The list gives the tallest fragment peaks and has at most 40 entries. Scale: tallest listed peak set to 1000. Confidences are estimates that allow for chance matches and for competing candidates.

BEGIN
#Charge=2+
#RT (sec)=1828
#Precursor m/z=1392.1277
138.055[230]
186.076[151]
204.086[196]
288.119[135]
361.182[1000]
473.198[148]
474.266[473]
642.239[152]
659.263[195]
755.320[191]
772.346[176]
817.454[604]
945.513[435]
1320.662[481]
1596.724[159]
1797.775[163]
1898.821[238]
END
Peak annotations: [(288.119, "b3"), (361.182, "y3"), (473.198, "b5"), (474.266, "y4"), (642.239, "b7-NH3"), (659.263, "b7"), (755.320, "b8-NH3"), (772.346, "b8"), (817.454, "y7"), (945.513, "y8"), (1320.662, "y11"), (1797.775, "y15"), (1898.821, "y16")]
Interpretation: TDANAADLLTSDC[+57.0215]DPYDQPFVIGER (toss-up); TDANAADLLTSDC[+57.0215]DPYDQPFVLGER (toss-up)

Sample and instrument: Recorded for this sample: material: biological traces on historical clothing; extract: SDS-PAGE single band, trypsin digest. Enzyme: trypsin. For these measurements the instrument was Orbitrap Astral.